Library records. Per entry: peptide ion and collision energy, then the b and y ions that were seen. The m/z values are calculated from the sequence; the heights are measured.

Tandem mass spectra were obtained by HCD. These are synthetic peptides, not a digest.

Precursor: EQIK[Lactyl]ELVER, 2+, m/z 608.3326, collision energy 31
{175.119, 545} y1 | {258.108, 460} b2 | {304.162, 321} y2 | {371.193, 98} b3 | {403.230, 350} y3
{423.240, 115} y6 2+ | {479.782, 176} y7 2+ | {516.314, 492} y4 | {521.277, 5} b8 2+ | {645.357, 992} y5
{700.351, 3} b5 | {813.435, 21} b6 | {845.473, 999} y6 | {958.557, 602} y7 | {1086.615, 7} y8

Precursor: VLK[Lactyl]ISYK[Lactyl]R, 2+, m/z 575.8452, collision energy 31
{175.119, 636} y1 | {213.160, 188} b2 | {375.235, 112} y2 | {413.276, 400} b3 | {469.769, 129} y6 2+
{526.311, 87} y7 2+ | {538.298, 60} y3 | {613.392, 9} b5 | {625.330, 694} y4 | {738.414, 999} y5
{938.531, 590} y6 | {1051.615, 70} y7

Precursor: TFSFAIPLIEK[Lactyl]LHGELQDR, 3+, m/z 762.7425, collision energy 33
{175.119, 232} y1 | {249.123, 340} b2 | {290.146, 33} y2 | {336.155, 118} b3 | {418.204, 33} y3
{484.251, 74} y8 2+ | {531.289, 94} y4 | {554.261, 51} b5 | {584.309, 62} y9 2+ | {648.831, 60} y10 2+
{660.331, 44} y5 | {705.373, 156} y11 2+ | {717.353, 386} y6 | {761.915, 81} y12 2+ | {810.441, 999} y13 2+
{854.411, 537} y7 | {866.983, 131} y14 2+ | {902.502, 61} y15 2+ | {967.496, 360} y8 | {1167.612, 154} y9
{1296.654, 238} y10 | {1409.738, 144} y11 | {1522.822, 50} y12 | {1619.875, 325} y13

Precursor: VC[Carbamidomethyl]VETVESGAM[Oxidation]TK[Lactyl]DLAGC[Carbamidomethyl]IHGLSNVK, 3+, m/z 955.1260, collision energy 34
{147.113, 477} y1 | {360.224, 238} y3 | {447.256, 572} y4 | {617.362, 999} y6 | {754.421, 954} y7
{1084.557, 392} y10

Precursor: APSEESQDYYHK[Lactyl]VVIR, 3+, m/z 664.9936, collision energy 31
{169.097, 285} b2 | {175.119, 999} y1 | {256.129, 53} b3 | {288.203, 188} y2 | {385.172, 145} b4
{387.271, 31} y3 | {412.261, 98} y6 2+ | {486.340, 139} y4 | {493.793, 59} y7 2+ | {514.214, 11} b5
{575.324, 173} y8 2+ | {632.838, 29} y9 2+ | {654.262, 36} b11 2+ | {686.456, 177} y5 | {729.305, 29} b7
{740.383, 160} y11 2+ | {754.320, 12} b12 2+ | {803.855, 45} b13 2+ | {804.904, 101} y12 2+ | {823.515, 160} y6
{844.332, 17} b8 | {853.389, 20} b14 2+ | {869.426, 101} y13 2+ | {912.942, 373} y14 2+ | {961.468, 34} y15 2+
{986.578, 185} y7 | {1007.395, 34} b9 | {1149.641, 80} y8 | {1264.668, 32} y9 | {1392.727, 50} y10

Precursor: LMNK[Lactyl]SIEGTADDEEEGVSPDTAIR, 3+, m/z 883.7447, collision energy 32
{175.119, 198} y1 | {245.132, 41} b2 | {288.203, 50} y2 | {336.687, 106} y6 2+ | {359.175, 96} b3
{359.240, 30} y3 | {380.203, 118} y7 2+ | {380.207, 118} b6 2+ | {444.728, 18} b7 2+ | {460.288, 215} y4
{473.239, 26} b8 2+ | {522.770, 28} y10 2+ | {523.763, 23} b9 2+ | {559.282, 170} b10 2+ | {559.291, 170} b4
{575.315, 77} y5 | {587.291, 10} y11 2+ | {646.323, 66} b5 | {672.367, 514} y6 | {709.326, 3} y13 2+
{759.400, 999} y7 | {759.407, 999} b6 | {852.882, 10} y16 2+ | {858.468, 143} y8 | {867.872, 8} b15 2+
{888.450, 3} b7 | {915.489, 309} y9 | {945.471, 30} b8 | {989.433, 32} b18 2+ | {1002.456, 62} y19 2+
{1044.532, 171} y10 | {1046.519, 44} b9 | {1117.556, 10} b10 | {1173.575, 60} y11 | {1232.583, 28} b11
{1302.617, 18} y12 | {1347.610, 7} b12 | {1417.644, 6} y13 | {1532.671, 7} y14 | {1704.756, 13} y16
{1791.759, 6} b16

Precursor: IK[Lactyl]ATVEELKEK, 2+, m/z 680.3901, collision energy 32
{147.113, 239} y1 | {276.155, 121} y2 | {314.207, 484} b2 | {385.245, 151} b3 | {486.292, 20} b4
{488.271, 25} y8 2+ | {523.790, 26} y9 2+ | {585.361, 8} b5 | {623.848, 166} y10 2+ | {646.377, 123} y5
{714.403, 31} b6 | {874.488, 9} y7 | {975.536, 203} y8 | {1046.573, 999} y9 | {1213.667, 2} b10
{1246.689, 17} y10

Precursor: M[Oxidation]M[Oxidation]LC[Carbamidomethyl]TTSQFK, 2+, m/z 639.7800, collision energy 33
{147.113, 577} y1 | {294.181, 486} y2 | {295.078, 999} b2 | {408.162, 265} b3 | {422.240, 111} y3
{509.272, 444} y4 | {610.320, 488} y5 | {711.367, 716} y6

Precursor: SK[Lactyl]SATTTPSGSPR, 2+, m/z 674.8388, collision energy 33
{175.119, 41} y1 | {272.172, 78} y2 | {288.155, 428} b2 | {359.204, 18} y3 | {375.187, 254} b3
{416.225, 28} y4 | {446.225, 29} b4 | {503.257, 29} y5 | {547.272, 25} b5 | {600.310, 510} y6
{701.358, 154} y7 | {802.405, 255} y8 | {903.453, 369} y9 | {974.490, 282} y10 | {1061.522, 999} y11

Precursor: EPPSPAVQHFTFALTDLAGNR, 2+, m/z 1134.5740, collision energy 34
{175.119, 314} y1 | {227.103, 151} b2 | {346.183, 166} y3 | {417.220, 102} y4 | {530.305, 999} y5
{645.331, 108} y6 | {678.346, 68} b7 | {731.875, 87} y13 2+ | {746.379, 279} y7 | {806.404, 75} b8
{859.463, 210} y8 | {926.467, 59} b17 2+ | {929.484, 420} y17 2+ | {930.500, 377} y9 | {973.000, 55} y18 2+
{1021.526, 226} y19 2+ | {1070.053, 805} y20 2+ | {1077.569, 377} y10 | {1090.532, 53} b10 | {1178.616, 845} y11
{1325.685, 778} y12 | {1462.744, 884} y13 | {1590.802, 530} y14 | {1689.871, 172} y15 | {1760.908, 76} y16
{1857.961, 184} y17 | {1944.993, 102} y18

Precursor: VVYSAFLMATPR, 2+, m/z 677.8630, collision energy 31
{175.119, 205} y1 | {199.144, 877} b2 | {272.172, 340} y2 | {362.207, 102} b3 | {373.219, 283} y3
{418.228, 20} y7 2+ | {444.257, 357} y4 | {449.239, 69} b4 | {453.747, 13} y8 2+ | {520.277, 50} b5
{575.297, 590} y5 | {667.345, 7} b6 | {688.381, 537} y6 | {780.429, 23} b7 | {835.449, 648} y7
{906.487, 539} y8 | {982.507, 34} b9 | {993.519, 768} y9 | {1083.554, 21} b10 | {1156.582, 999} y10
{1180.607, 8} b11 | {1255.650, 29} y11

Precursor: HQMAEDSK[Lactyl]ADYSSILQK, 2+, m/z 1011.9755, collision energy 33
{147.113, 210} y1 | {266.125, 999} b2 | {275.171, 295} y2 | {388.255, 476} y3 | {397.165, 185} b3
{468.202, 183} b4 | {500.214, 53} b8 2+ | {501.340, 151} y4 | {535.732, 60} b9 2+ | {588.372, 167} y5
{593.246, 183} b10 2+ | {597.245, 193} b5 | {675.404, 110} y6 | {712.272, 245} b6 | {718.293, 83} b12 2+
{799.304, 101} b7 | {838.467, 253} y7 | {953.494, 145} y8 | {999.420, 240} b8 | {1024.531, 181} y9
{1070.457, 261} b9 | {1185.484, 523} b10 | {1224.647, 65} y10 | {1311.679, 152} y11 | {1348.547, 116} b11
{1426.706, 100} y12 | {1435.579, 84} b12 | {1522.611, 152} b13 | {1555.749, 66} y13 | {1626.786, 84} y14
{1635.696, 52} b14 | {1748.780, 97} b15 | {1757.826, 151} y15

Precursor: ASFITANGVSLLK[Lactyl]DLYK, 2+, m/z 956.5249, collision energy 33
{147.113, 210} y1 | {159.076, 71} b2 | {306.145, 601} b3 | {310.176, 330} y2 | {419.229, 151} b4
{423.260, 251} y3 | {520.277, 190} b5 | {538.287, 568} y4 | {591.314, 71} b6 | {738.403, 715} y5
{762.378, 75} b8 | {851.487, 465} y6 | {964.571, 288} y7 | {1051.603, 999} y8 | {1061.563, 192} b11
{1150.672, 217} y9 | {1207.693, 635} y10 | {1321.736, 643} y11 | {1392.773, 520} y12 | {1493.821, 640} y13
{1606.905, 65} y14